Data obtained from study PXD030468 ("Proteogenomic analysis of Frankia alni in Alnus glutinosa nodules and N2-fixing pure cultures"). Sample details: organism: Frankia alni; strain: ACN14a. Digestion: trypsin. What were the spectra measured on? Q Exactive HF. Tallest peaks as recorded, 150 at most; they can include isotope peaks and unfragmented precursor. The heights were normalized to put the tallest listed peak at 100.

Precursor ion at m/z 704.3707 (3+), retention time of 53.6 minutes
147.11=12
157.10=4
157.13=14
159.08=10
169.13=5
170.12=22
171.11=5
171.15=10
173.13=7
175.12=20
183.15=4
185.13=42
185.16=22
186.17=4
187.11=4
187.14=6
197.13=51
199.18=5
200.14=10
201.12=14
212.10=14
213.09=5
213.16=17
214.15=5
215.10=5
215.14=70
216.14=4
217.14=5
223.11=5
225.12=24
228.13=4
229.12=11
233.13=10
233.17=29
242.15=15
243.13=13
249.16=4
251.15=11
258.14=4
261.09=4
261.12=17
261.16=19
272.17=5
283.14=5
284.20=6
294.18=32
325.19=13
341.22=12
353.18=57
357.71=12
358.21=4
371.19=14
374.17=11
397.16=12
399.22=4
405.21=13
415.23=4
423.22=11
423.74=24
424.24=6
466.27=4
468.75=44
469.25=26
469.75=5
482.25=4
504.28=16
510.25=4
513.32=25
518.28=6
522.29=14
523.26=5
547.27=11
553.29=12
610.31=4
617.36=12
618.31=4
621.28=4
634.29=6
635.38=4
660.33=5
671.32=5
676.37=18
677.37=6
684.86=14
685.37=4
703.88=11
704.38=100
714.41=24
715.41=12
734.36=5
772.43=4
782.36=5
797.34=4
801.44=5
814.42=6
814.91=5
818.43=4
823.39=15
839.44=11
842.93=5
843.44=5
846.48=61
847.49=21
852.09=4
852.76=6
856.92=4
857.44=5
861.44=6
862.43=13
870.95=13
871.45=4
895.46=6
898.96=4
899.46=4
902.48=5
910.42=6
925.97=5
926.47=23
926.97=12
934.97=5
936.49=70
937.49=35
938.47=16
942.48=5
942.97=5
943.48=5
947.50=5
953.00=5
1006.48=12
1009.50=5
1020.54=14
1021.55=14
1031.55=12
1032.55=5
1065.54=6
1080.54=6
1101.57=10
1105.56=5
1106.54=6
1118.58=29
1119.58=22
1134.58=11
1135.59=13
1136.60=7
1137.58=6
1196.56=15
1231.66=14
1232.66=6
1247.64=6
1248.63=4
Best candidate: EIQIMQHLSGQPNIVEFK
Certainty: confident
Chemical formula: C94H151N25O28S
Monoisotopic mass: 2110.0881 Da
Explained intensity: 36%
Bond coverage: 14 of 17
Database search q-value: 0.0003
Observed mass: 2110.090 Da
Ion assignments: y1 (147.11) | a2 (215.14) | a2 isotope (216.14) | b2-H2O (225.12) | b2 (243.13) | LSG internal (258.14) | y2 (294.18) | PNI internal (325.19) | b3-H2O (353.18) | b3 (371.19) | MQH internal (397.16) | y3-H2O (405.21) | y7-NH3(2+) (415.23) | y3 (423.22) | y7(2+) (423.74) | y7(2+) isotope (424.24) | b4-H2O (466.27) | y4-H2O (504.28) | IMQH internal (510.25) | y4 (522.29) | PNIVE internal (553.29) | y5-H2O (617.36) | y5 (635.38) | y12(2+) (684.86) | y12(2+) isotope (685.37) | y14(2+) (814.42) | y14(2+) isotope (814.91) | y7 (846.48) | y7 isotope (847.49) | b7-H2O (862.43) | y15(2+) (870.95) | y15(2+) isotope (871.45) | y16-H2O(2+) (925.97) | y16-NH3(2+) (926.47) | y16(2+) (934.97) | y9 (1031.55) | y9 isotope (1032.55) | b9 (1080.54) | y10-NH3 (1101.57) | y10 (1118.58) | y10 isotope (1119.58) | b10 (1137.58) | y11 (1231.66) | y11 isotope (1232.66) | b11-H2O (1247.64)